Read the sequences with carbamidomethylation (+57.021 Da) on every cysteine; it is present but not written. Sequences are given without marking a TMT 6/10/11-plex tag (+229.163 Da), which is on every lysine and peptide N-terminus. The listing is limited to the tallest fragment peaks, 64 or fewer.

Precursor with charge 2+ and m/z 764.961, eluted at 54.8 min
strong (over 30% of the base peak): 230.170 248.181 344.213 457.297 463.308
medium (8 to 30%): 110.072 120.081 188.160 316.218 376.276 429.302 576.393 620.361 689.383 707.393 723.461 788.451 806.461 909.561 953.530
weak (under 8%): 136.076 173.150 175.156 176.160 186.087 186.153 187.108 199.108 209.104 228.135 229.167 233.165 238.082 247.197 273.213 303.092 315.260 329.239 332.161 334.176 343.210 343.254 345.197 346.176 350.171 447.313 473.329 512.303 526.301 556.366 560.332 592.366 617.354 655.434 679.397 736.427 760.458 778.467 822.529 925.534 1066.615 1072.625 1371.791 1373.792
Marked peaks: [(120.081, "F immonium"), (136.076, "Y immonium"), (187.108, "int SV"), (230.170, "cleaved tag"), (316.218, "a1"), (332.161, "int YSV-H2O"), (334.176, "int SVF"), (344.213, "b1"), (350.171, "int YSV"), (376.276, "y1"), (429.302, "a2"), (457.297, "b2"), (463.308, "y2"), (576.393, "y3"), (592.366, "a3"), (620.361, "b3"), (679.397, "a4"), (689.383, "b4-H2O"), (707.393, "b4"), (723.461, "y4"), (778.467, "a5"), (788.451, "b5-H2O"), (806.461, "b5"), (822.529, "y5"), (909.561, "y6"), (925.534, "a6"), (953.530, "b6"), (1066.615, "b7"), (1072.625, "y7")]
Suggested sequence: NIYSVFISK
Confidence in the match: secure, 99%
Elemental formula: C67[13C]8H119N13[15N]2O18 | Calculated mass: 1527.9067 Da | Explained intensity: 75% | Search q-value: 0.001 | Protein: methionine--tRNA ligase (PF3D7_1034900, Q8IJ60) | Taxon: Plasmodium falciparum | Precursor neutral mass: 1527.907 Da | Stretches of unproven order: none

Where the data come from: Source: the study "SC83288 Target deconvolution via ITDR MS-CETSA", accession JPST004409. Sample: Plasmodium falciparum. Target deconvolution of the antimalarial compound SC83288 in live Plasmodium falciparum using isothermal dose-response mass spectrometry cellular thermal shift assay (ITDR-MS-CETSA). Cells were treated with a 10-point drug concentration range plus DMSO, heated at one of four temperatures (37, 50, 55, 60 °C), and the dose series was multiplexed by TMT labelling and split into 20 high-pH fractions per temperature. The sample: run type: fraction series; material: live cells; treatment: SC83288 dose series and vehicle (DMSO); thermal challenge temperature: 37 °C; TMT channels: 10-point SC83288 concentration range and DMSO; fraction: 8. The sample was digested using trypsin. Mass spectrometer: Q Exactive. Fragmentation method: HCD.